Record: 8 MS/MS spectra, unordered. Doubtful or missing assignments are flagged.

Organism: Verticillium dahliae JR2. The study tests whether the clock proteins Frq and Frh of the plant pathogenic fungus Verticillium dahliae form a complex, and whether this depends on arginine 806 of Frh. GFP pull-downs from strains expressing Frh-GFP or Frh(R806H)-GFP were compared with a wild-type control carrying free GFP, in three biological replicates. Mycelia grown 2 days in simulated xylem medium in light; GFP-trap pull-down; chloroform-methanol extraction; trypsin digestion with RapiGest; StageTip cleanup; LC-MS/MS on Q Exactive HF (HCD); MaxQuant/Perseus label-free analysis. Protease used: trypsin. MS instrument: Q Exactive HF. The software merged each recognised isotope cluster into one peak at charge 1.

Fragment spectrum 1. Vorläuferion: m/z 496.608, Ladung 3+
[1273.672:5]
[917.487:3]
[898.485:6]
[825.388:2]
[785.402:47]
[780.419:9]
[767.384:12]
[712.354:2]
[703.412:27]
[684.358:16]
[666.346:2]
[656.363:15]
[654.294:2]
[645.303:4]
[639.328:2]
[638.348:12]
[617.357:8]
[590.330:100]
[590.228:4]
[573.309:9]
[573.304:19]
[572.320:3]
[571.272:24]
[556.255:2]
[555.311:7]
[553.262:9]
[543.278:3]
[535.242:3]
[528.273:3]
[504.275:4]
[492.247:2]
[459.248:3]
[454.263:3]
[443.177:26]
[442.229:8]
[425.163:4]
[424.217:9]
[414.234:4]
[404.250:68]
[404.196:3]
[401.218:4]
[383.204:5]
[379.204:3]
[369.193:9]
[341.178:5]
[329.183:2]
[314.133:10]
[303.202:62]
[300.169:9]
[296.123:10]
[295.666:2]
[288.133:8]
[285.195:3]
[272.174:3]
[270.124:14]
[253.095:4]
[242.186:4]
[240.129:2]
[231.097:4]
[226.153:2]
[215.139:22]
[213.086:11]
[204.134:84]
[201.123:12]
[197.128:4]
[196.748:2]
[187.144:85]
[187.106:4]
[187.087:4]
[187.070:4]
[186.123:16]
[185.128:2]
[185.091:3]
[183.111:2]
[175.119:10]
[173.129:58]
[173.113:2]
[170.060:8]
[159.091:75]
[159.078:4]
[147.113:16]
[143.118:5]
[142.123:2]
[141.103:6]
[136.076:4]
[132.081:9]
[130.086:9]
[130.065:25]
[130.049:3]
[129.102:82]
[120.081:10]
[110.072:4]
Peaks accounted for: 590.330 y5, 187.144 a2, 204.134 y2, 129.102 y1-H2O, 159.091 imm. W, 404.250 y4, 303.202 y3, 173.129 internal-TV-CO, 785.402 b7, 703.412 y6, 443.177 internal-PDTE, 215.139 b2, 573.304 y10²⁺, 147.113 y1, 186.123 y2-H2O, 656.363 b6, 270.124 internal-WT-H2O, 201.123 internal-TV, 638.348 b6-H2O, 767.384 b7-H2O, 213.086 internal-PD, 296.123 internal-PDT-H2O, 314.133 internal-PDT, 130.086 y1-NH3, 300.169 internal-IW, 288.133 internal-WT, 442.229 internal-KPDT, 555.311 b5, 898.485 b8, 383.204 internal-IWT-H2O, 341.178 internal-KPD, 1273.672 y11, 231.097 internal-TE, 187.106 y2-NH3, 242.186 internal-LK, 401.218 internal-IWT, 197.128 b2-H2O, 572.320 y5-H2O, 454.263 internal-LKPD, 272.174 internal-IW-CO, 185.091 internal-PD-CO, 183.111 internal-TV-H2O, 639.328 b6-NH3, 295.666 y5²⁺, 226.153 internal-KP
Possible identities:
  TLKPDTEIWTVGK	very strong, 99%
Calculated mass: 1486.8031 Da | Bond coverage: 10 of 12

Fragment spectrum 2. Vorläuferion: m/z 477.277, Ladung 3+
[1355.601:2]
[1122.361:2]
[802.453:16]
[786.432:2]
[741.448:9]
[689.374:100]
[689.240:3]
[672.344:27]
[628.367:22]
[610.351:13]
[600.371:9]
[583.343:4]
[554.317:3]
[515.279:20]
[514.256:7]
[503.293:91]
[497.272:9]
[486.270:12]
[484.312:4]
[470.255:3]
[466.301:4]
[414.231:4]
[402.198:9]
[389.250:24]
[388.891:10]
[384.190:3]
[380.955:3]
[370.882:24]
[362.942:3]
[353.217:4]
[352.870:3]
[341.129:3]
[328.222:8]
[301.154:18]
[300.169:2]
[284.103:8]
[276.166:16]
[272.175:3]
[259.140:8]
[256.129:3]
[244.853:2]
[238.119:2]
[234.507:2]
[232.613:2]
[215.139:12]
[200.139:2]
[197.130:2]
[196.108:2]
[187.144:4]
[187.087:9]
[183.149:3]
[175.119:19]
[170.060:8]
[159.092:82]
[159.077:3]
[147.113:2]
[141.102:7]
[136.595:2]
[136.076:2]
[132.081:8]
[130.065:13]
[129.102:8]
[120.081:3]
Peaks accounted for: 689.374 y5, 672.344 y5-NH3, 628.367 b6, 175.119 y1, 802.453 y6, 610.351 b6-H2O, 486.270 internal-SELR, 600.371 a6, 741.448 b7, 141.102 b3-H2O²⁺, 200.139 b2
Possible identities:
  AKVISELRETQR	weak, 55%
  another sequence or form	weak, 45%

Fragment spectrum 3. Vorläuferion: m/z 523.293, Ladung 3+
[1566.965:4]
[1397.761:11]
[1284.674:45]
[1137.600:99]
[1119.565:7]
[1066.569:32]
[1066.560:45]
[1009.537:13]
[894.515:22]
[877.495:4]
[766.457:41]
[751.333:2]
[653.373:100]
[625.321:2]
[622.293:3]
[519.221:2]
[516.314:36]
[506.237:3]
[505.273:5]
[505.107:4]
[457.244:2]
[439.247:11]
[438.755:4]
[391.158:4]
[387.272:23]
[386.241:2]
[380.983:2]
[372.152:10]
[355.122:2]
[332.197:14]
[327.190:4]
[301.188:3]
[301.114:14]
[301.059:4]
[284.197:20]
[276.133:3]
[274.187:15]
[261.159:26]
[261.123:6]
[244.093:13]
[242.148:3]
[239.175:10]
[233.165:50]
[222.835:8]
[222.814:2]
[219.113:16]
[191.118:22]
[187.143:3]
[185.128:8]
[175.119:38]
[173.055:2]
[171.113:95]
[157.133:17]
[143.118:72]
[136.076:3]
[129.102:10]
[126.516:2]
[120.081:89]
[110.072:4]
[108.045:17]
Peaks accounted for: 653.373 y5, 1137.600 y10, 171.113 b2, 120.081 imm. F, 143.118 a2, 233.165 internal-LF-CO, 1284.674 y11, 1066.560 y9, 766.457 y6, 175.119 y1, 516.314 y4, 261.159 internal-LF, 387.272 y3, 191.118 internal-FA-CO, 894.515 y7, 284.197 b3, 157.133 internal-AL-CO, 219.113 internal-FA, 274.187 y2, 301.114 internal-GDQ, 332.197 internal-ALF, 244.093 internal-DQ, 1009.537 y8, 439.247 y7-NH3²⁺, 1397.761 y12, 372.152 internal-AGDQ, 185.128 internal-AL, 505.273 y8²⁺, 438.755 y7-H2O²⁺, 327.190 y5²⁺, 877.495 y7-NH3, 110.072 imm. H, 242.148 internal-QL, 276.133 internal-FAG, 173.055 internal-GD
Possible identities:
  VALFAGDQLHEIVR	very strong, 99%
Calculated mass: 1566.8518 Da | Bond coverage: 12 of 13

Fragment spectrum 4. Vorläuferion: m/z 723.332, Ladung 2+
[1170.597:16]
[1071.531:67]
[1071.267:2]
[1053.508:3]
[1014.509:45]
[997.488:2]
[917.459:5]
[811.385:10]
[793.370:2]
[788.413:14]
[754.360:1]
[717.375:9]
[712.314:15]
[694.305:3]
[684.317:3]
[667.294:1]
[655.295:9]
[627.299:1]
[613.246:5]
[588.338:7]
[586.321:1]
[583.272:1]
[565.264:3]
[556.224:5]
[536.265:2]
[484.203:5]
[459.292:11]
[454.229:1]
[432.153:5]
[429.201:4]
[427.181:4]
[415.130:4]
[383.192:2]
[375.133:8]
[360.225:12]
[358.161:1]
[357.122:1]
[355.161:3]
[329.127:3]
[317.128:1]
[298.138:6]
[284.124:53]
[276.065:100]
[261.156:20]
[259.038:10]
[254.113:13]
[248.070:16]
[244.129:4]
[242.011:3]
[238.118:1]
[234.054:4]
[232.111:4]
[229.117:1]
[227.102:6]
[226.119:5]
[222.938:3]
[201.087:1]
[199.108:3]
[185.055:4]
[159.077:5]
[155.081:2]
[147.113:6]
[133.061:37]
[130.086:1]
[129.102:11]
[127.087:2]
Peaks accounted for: 276.065 b2, 1071.531 y10, 284.124 internal-GPE, 1014.509 y9, 261.156 y2, 1170.597 y11, 248.070 a2, 788.413 y7, 360.225 y3, 129.102 y1-H2O, 459.292 y4, 655.295 internal-PEAEEV, 717.375 y6, 375.133 b3, 588.338 y5, 227.102 internal-PE, 147.113 y1, 298.138 internal-PEA, 556.224 internal-PEAEE, 432.153 b4, 917.459 y8, 427.181 internal-PEAE, 244.129 y2-NH3, 429.201 internal-AEEV, 199.108 internal-PE-CO, 355.161 internal-GPEA, 155.081 internal-GP, 536.265 y10²⁺, 127.087 internal-GP-CO, 997.488 y9-NH3, 383.192 internal-VGPE, 358.161 internal-EEV, 130.086 y1-NH3, 201.087 internal-EA, 317.128 internal-C[Carbamidomethyl]VG, 357.122 b3-H2O, 229.117 internal-EV
Possible identities:
  DC[Carbamidomethyl]VGPEAEEVVNK	very strong, 99%
Calculated mass: 1444.6504 Da | Bond coverage: 11 of 12

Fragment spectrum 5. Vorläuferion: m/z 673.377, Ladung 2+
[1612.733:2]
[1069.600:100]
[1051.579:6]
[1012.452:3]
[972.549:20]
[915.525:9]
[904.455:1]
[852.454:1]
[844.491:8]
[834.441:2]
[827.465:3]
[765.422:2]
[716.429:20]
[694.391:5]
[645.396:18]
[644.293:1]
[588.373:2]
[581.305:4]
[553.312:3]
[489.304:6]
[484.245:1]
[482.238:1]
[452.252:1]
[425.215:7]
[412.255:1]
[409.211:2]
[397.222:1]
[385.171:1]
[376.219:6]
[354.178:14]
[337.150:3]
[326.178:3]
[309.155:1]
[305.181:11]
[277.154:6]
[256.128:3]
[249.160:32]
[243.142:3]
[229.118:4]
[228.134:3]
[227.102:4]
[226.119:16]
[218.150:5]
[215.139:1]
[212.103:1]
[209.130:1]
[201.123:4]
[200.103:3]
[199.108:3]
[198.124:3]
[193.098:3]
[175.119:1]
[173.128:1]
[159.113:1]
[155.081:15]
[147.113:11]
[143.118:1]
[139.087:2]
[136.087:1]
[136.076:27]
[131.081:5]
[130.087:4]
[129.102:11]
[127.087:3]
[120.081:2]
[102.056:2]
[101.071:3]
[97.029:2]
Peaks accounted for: 1069.600 y12, 249.160 a2, 136.076 imm. Y, 972.549 y11, 716.429 y8, 645.396 y7, 226.119 internal-PGA, 155.081 internal-PG, 354.178 internal-PGAQ, 129.102 y1-H2O, 305.181 y3, 147.113 y1, 915.525 y10, 844.491 y9, 425.215 internal-PGAQA, 489.304 y5, 277.154 b2, 1051.579 y12-H2O, 376.219 y4, 218.150 y2, 130.087 y1-NH3, 201.123 y2-NH3, 101.071 imm. Q, 827.465 y9-NH3, 127.087 internal-PG-CO, 200.103 internal-AQ, 228.134 internal-AGV, 588.373 y6, 482.238 internal-PGAQAG
Possible identities:
  YLPGAQAGVLASAK	very strong, 99%
Calculated mass: 1344.7402 Da | Bond coverage: 12 of 13

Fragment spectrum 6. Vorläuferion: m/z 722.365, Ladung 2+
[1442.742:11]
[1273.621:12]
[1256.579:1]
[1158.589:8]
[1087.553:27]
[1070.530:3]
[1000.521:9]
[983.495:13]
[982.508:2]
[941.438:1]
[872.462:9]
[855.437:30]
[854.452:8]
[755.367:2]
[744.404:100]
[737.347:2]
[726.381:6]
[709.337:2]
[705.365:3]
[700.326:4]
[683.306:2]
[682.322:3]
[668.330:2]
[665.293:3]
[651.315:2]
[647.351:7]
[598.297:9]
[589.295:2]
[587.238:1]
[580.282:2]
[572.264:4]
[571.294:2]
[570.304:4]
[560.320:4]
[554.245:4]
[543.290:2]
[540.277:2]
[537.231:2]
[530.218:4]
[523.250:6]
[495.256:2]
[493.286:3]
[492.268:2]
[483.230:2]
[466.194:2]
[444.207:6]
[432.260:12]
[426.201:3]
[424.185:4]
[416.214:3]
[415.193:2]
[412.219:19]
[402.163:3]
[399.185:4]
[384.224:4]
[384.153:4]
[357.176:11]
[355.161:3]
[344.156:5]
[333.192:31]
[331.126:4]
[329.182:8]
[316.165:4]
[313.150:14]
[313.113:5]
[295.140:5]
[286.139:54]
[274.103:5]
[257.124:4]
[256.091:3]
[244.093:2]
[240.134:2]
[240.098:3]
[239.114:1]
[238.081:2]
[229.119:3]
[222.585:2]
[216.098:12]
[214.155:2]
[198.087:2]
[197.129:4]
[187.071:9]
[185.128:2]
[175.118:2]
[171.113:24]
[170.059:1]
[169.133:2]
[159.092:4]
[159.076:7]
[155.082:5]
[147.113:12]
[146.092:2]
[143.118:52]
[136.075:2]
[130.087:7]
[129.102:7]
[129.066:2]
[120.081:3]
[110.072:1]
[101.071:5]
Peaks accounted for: 744.404 y6, 286.139 b3, 143.118 a2, 333.192 y2, 855.437 y7-NH3, 1087.553 y9, 171.113 b2, 412.219 internal-PSQV, 313.150 internal-QPS, 983.495 y8-NH3, 147.113 y1, 432.260 y3, 216.098 internal-SQ, 1273.621 y11, 357.176 b4, 1000.521 y8, 598.297 internal-PSQVW, 872.462 y7, 187.071 internal-DA, 1158.589 y10, 329.182 a4, 854.452 y7-H2O, 159.076 internal-AS, 129.102 y1-H2O, 130.087 y1-NH3, 647.351 y5, 444.207 b5, 295.140 internal-QPS-H2O, 344.156 internal-SQQ, 101.071 imm. Q, 274.103 internal-DAS, 257.124 internal-QQ, 159.092 imm. W, 316.165 y2-NH3, 700.326 b7, 572.264 b6, 560.320 y4, 682.322 b7-H2O, 416.214 a5, 229.119 internal-ID, 1070.530 y9-NH3, 256.091 internal-DAS-H2O, 426.201 b5-H2O, 402.163 internal-DASQ, 198.087 internal-SQ-H2O, 982.508 y8-H2O, 415.193 internal-ASQQ, 543.290 y4-NH3, 1256.579 y11-NH3
Possible identities:
  GIDASQQPSQVWK	very strong, 99%
Calculated mass: 1442.7154 Da | Bond coverage: 11 of 12

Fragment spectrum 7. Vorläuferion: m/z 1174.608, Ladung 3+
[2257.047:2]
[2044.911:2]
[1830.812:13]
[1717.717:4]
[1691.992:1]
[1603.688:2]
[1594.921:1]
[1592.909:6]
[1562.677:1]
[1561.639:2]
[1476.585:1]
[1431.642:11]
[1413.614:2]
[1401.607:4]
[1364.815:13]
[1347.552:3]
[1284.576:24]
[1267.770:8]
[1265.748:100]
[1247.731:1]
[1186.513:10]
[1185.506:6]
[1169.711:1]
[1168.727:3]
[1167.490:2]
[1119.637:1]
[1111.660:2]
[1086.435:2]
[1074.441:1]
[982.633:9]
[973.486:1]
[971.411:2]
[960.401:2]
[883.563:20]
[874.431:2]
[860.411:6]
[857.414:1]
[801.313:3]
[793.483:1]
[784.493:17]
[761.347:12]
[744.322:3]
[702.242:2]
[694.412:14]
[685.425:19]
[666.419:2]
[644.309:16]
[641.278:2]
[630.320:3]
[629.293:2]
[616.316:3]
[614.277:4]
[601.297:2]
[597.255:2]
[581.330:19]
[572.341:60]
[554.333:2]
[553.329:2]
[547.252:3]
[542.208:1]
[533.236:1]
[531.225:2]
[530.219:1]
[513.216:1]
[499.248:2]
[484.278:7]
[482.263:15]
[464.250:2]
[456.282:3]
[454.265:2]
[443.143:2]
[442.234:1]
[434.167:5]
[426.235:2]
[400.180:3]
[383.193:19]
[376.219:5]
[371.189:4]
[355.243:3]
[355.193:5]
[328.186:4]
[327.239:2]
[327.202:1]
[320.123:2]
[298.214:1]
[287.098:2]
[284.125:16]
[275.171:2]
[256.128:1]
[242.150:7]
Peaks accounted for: 1265.748 y13, 572.341 y6, 1284.576 b12, 883.563 y9, 685.425 y7, 581.330 internal-PGEVVV, 383.193 internal-VPGE, 784.493 y8, 284.125 internal-PGE, 644.309 b6, 482.263 internal-PGEVV, 1364.815 y14, 1830.812 b17, 1431.642 b13, 982.633 y10, 242.150 b3, 484.278 b5, 1185.506 b11, 1592.909 y16, 434.167 internal-FGDN, 376.219 y4, 328.186 internal-LVD, 1717.717 b16, 456.282 a5, 400.180 internal-GDNL, 616.316 a6, 1603.688 b15, 554.333 y6-H2O, 1413.614 b13-H2O, 1167.490 b11-H2O, 1111.660 y11, 1086.435 b10, 287.098 internal-GDN, 320.123 internal-FGD, 641.278 internal-PDDDVV, 2044.911 b19, 426.235 internal-PVTGA, 971.411 b9, 275.171 y3, 2257.047 b21, 443.143 internal-PDDD, 542.208 internal-PDDDV, 1247.731 y13-H2O, 298.214 internal-LAL, 1119.637 y22²⁺, 1691.992 y17, 327.202 internal-NLV
Possible identities:
  GLALEC[Carbamidomethyl]PDDDVVFGDNLVDIVPGEVVVIPVTGAK	very strong, 99%
Calculated mass: 3520.8011 Da | Bond coverage: 23 of 33

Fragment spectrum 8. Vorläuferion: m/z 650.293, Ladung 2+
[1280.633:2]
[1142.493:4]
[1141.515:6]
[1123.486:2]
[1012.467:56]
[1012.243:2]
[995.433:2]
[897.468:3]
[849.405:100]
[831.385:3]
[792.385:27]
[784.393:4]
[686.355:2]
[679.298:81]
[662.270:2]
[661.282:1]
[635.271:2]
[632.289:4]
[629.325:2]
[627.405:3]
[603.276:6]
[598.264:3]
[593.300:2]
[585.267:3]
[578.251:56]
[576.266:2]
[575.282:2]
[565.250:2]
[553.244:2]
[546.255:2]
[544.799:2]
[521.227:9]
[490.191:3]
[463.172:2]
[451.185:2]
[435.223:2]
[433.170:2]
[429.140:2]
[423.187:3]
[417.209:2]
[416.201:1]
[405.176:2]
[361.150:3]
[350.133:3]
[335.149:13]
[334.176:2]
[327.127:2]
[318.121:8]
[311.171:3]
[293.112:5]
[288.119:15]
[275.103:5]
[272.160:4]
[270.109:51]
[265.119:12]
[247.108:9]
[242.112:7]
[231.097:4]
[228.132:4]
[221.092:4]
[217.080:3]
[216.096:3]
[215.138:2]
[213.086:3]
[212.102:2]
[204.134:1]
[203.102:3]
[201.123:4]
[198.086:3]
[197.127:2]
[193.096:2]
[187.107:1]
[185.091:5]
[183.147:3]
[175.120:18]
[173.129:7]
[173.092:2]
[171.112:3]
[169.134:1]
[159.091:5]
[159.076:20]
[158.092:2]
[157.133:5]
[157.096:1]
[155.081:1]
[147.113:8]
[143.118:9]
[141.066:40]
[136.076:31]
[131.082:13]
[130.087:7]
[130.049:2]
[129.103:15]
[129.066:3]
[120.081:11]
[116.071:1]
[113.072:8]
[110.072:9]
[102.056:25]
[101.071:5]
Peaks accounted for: 849.405 y7, 679.298 y5, 1012.467 y8, 578.251 y4, 270.109 b3-H2O, 141.066 b2-H2O, 136.076 imm. Y, 792.385 y6, 102.056 imm. E, 159.076 b2, 175.120 y1, 288.119 b3, 131.082 a2, 335.149 y2, 265.119 internal-EY-CO, 143.118 internal-GL-CO, 521.227 y3, 318.121 y2-NH3, 603.276 b6-H2O, 1141.515 y9, 159.091 imm. W, 293.112 internal-EY, 275.103 internal-EY-H2O, 221.092 internal-YG, 231.097 internal-TE, 272.160 internal-GLT, 423.187 a4, 203.102 internal-TE-CO, 213.086 internal-TE-H2O, 490.191 b5-H2O, 350.133 internal-EYG, 831.385 y7-H2O, 171.112 internal-GL, 1123.486 y9-H2O, 215.138 internal-LT, 662.270 y5-NH3, 158.092 y1-NH3, 451.185 b4, 197.127 internal-LT-H2O, 995.433 y8-NH3, 433.170 b4-H2O, 435.223 internal-YGLT, 193.096 internal-YG-CO, 334.176 internal-YGL, 416.201 y7-H2O²⁺, 661.282 y5-H2O
Possible identities:
  GTEYGLTGWC[Carbamidomethyl]R	very strong, 99%
Calculated mass: 1298.5714 Da | Bond coverage: 9 of 10